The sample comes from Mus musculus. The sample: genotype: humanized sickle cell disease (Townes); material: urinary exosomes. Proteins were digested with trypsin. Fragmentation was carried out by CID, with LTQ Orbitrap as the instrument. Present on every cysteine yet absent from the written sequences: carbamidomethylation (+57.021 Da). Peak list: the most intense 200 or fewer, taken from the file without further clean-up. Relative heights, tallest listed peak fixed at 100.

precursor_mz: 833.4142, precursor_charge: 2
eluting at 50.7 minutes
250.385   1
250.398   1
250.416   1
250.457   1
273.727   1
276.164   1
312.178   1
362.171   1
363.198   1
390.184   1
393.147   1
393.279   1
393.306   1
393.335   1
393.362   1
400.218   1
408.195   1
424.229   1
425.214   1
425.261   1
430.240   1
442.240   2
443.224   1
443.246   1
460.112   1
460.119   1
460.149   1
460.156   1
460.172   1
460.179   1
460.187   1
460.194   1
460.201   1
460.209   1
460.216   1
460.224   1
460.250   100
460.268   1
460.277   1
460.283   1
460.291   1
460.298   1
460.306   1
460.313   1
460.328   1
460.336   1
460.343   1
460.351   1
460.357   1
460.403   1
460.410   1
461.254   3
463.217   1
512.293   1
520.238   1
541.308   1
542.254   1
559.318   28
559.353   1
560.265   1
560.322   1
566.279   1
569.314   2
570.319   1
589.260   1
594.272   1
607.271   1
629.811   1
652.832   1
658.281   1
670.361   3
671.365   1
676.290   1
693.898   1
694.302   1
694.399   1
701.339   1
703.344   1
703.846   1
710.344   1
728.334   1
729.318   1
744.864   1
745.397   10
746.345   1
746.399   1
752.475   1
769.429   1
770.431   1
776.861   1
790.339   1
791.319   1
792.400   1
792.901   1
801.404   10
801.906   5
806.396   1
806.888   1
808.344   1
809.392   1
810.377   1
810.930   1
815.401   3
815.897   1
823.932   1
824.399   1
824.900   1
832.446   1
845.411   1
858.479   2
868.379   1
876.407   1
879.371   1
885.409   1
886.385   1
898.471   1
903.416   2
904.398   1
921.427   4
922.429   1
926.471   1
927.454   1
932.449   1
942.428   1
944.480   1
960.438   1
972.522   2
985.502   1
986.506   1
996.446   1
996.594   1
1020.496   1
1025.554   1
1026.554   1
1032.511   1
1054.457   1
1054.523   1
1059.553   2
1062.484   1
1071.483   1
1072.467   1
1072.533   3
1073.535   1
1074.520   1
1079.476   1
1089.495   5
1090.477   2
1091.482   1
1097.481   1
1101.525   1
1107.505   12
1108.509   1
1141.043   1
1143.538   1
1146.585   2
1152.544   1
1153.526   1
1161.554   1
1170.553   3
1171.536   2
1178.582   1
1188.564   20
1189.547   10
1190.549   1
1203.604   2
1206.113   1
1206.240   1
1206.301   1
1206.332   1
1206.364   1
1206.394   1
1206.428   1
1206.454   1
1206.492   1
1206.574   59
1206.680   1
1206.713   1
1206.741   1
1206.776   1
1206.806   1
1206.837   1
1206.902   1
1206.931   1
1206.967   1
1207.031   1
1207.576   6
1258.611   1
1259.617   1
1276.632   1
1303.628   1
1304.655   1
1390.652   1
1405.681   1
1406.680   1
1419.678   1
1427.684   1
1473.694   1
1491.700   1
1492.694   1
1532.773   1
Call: VFDTGSSNLWVPSTR
Conf.: confident
Mods: none
Theoretical neutral mass: 1664.8158 Da
Intensity explained: 75%
Bonds covered: 13 of 14
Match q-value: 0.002
From protein: Napsin-A (Napsa, O09043)
Residues: 89-103
Protein's organism: Mus musculus
Termini: one end was not made by the enzyme
Residues whose order the peaks leave open: V1-F2
Marked peaks: y2 (276.164) | b3 (362.171) | y3 (363.198) | y4-H2O (442.240) | y4-NH3 (443.224) | y4-H2O isotope (443.246) | y4 (460.250) | b4 (463.217) | b5 (520.238) | y5-H2O (541.308) | y5 (559.318) | y5 isotope (560.322) | b6-H2O (589.260) | b6 (607.271) | y12(2+) (652.832) | b7-H2O (676.290) | b7 (694.302) | y13-H2O(2+) (701.339) | y13(2+) (710.344) | y6 (745.397) | y6 isotope (746.399) | b8-H2O (790.339) | b8-NH3 (791.319) | b8 (808.344) | precursor-H2O(2+) (824.399) | precursor-H2O(2+) isotope (824.900) | y7 (858.479) | b9-H2O (903.416) | b9-NH3 (904.398) | b9 (921.427) | b9 isotope (922.429) | y8 (972.522) | y9 (1059.553) | b10-H2O (1089.495) | b10-NH3 (1090.477) | b10-NH3 isotope (1091.482) | b10 (1107.505) | b10 isotope (1108.509) | y10 (1146.585) | a11 (1178.582) | b11-H2O (1188.564) | b11-NH3 (1189.547) | b11-NH3 isotope (1190.549) | y11 (1203.604) | b11 (1206.574) | b12 (1303.628) | y12 (1304.655) | b13 (1390.652) | y13 (1419.678) | b14-H2O (1473.694) | b14 (1491.700) | b14 isotope (1492.694)